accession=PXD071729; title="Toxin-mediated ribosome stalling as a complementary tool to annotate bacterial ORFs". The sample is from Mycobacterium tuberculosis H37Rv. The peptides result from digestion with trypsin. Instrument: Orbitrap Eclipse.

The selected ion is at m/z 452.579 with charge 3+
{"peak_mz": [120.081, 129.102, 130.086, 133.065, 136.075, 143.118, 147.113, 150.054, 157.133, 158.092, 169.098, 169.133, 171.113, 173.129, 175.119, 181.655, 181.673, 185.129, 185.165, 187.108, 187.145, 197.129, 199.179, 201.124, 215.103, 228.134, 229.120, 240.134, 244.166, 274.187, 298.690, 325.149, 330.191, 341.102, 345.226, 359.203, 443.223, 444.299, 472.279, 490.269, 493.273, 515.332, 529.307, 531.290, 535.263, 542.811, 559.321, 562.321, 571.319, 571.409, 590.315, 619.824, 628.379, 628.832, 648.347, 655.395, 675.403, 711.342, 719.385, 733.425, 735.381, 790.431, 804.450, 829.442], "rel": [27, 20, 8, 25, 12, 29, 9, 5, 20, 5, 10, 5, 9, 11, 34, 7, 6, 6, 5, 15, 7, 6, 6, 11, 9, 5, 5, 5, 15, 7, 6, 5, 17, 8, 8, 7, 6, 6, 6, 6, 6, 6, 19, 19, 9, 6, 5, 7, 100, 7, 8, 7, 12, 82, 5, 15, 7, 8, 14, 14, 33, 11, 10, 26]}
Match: VDGVRPGC[+57.0215]AVAVR
Confidence: near certain, 99%
PTMs: carbamidomethylation on C8; Elemental formula: C56H98N20O17S; Share of listed intensity explained: 37%; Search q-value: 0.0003; Source protein: Putative ligase Rv1013 (pks16, O05598); Residues: 459-471; Protein's organism: Mycobacterium tuberculosis; Observed mass: 1354.715 Da; Stretches of unproven order: P6-C8
Assigned peaks: 158.09 = y1-NH3; 175.12 = y1; 187.11 = a2; 215.10 = b2; 274.19 = y2; 345.23 = y3; 444.30 = y4; 493.27 = y9 2+; 515.33 = y5; 542.81 = y10 2+; 571.32 = y11 2+; 619.82 = y12-H2O 2+; 628.83 = y12 2+; 829.44 = y8